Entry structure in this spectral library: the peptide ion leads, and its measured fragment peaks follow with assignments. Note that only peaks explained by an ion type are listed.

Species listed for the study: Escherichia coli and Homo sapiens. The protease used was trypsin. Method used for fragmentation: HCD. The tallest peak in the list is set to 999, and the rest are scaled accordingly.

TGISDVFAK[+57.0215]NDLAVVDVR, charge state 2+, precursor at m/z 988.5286
120.081 97 Imm-F
143.118 34 internal-GI-28
158.092 28 y1-17
159.077 36 b2
171.113 26 internal-GI
175.119 181 y1
201.123 46 internal-IS
244.166 69 a3
257.162 37 y2-17
272.160 67 b3
274.187 999 y2
302.134 59 internal-SDV
316.151 36 internal-ISD
341.184 36 b4-18
373.172 30 internal-GISD
389.215 105 y3
456.209 91 b5-18
474.220 134 b5
488.283 80 y4
545.294 51 a6
555.278 51 b6-18
573.288 53 b6
587.352 80 y5
658.389 107 y6
702.387 71 y12^2
751.921 49 y13^2
771.473 163 y7
773.381 25 b8-18
852.951 64 y15^2
886.499 89 y8
979.515 30 p-18^2
980.015 57 p-17^2
1000.543 274 y9
1090.549 26 b10
1185.658 184 y10
1205.588 38 b11
1256.699 231 y11
1318.664 25 b12
1403.767 254 y12
1617.849 25 y14
Confidence: very likely